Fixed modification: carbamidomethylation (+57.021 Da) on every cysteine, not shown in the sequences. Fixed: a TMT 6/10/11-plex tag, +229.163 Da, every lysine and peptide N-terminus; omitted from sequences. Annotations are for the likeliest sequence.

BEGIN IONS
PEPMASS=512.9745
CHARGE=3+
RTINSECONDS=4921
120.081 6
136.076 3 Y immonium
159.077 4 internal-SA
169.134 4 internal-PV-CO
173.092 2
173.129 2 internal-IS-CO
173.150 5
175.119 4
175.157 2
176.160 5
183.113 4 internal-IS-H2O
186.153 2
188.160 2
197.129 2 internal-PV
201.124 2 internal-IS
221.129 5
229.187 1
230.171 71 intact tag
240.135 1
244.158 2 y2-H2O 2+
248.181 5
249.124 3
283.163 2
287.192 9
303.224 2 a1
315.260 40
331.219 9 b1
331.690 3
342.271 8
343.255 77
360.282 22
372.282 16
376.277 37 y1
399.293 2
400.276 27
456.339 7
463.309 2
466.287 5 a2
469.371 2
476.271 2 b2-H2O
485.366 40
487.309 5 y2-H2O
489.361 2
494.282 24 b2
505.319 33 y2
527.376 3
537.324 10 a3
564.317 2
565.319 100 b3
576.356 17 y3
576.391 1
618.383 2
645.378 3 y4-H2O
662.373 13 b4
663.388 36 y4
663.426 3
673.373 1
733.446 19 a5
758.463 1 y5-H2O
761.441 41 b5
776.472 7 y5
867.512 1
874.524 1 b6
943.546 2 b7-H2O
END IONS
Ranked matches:
- TYAPVISAEK | near certain
Modifications: only the fixed ones
Calculated mass: 1535.8965 Da
Error: +3.4 ppm
Share of listed intensity explained: 60%
Bond coverage: 9 of 9
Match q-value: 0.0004
Observed mass: 1535.902 Da
Peptide ends: one end was not made by the enzyme
Order not shown by the fragments: none

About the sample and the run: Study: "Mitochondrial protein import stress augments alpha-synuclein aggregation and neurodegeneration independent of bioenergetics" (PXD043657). Organism of origin: Mus musculus. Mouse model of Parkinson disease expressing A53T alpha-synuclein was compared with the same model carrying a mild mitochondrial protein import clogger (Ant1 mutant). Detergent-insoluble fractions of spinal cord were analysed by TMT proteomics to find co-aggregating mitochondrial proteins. Recorded for this sample: material: spinal cord, Triton X-100 insoluble fraction; extract: 0.5% Triton X-100 insoluble fraction. Protease for the digest: trypsin. Instrument = Orbitrap Fusion Lumos.